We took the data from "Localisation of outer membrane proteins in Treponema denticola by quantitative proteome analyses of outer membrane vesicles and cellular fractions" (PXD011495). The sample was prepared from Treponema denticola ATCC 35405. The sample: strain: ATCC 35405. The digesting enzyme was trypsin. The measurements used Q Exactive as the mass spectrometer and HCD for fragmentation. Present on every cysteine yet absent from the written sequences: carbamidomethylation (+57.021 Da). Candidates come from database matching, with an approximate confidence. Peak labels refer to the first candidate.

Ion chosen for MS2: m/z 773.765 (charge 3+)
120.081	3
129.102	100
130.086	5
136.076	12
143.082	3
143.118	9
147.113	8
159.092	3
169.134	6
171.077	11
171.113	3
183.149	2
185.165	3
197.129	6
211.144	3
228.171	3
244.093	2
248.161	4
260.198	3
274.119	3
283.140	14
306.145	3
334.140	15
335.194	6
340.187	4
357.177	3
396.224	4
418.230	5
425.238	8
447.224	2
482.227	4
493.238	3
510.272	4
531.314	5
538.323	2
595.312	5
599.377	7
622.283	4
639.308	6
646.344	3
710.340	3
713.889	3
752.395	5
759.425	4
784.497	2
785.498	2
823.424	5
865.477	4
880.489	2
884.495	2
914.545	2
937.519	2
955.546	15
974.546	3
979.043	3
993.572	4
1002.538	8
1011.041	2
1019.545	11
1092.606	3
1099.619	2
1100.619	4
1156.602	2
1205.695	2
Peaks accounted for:
mz,ion
129.102,y1-18
130.086,y1-17
143.118,a2
147.113,y1
171.113,b2
248.161,y2
283.140,internal PGQ
335.194,y3
357.177,internal LNE
396.224,b8-17^2
418.230,y4-64
425.238,internal PVID
482.227,y4
510.272,y9^2
531.314,y5-64
538.323,internal PVIDI
595.312,y5
639.308,internal PGQLNE
646.344,y6-64
710.340,y6
759.425,y7-64
823.424,y7
937.519,b9
955.546,y9-64
979.043,y18-64^2
1011.041,y18^2
1019.545,y9
1092.606,y10-64
1156.602,y10
1205.695,y11-64
Best match: AVKPGQLNEILHPVIDIM[+15.9949]STK [high, 99%]
Modifications: oxidation on M18 | Elemental formula: C103H175N27O31S | Share of listed intensity explained: 63% | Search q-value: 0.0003 | Stretches of unproven order: A1-V2, P4-E9, P13-V14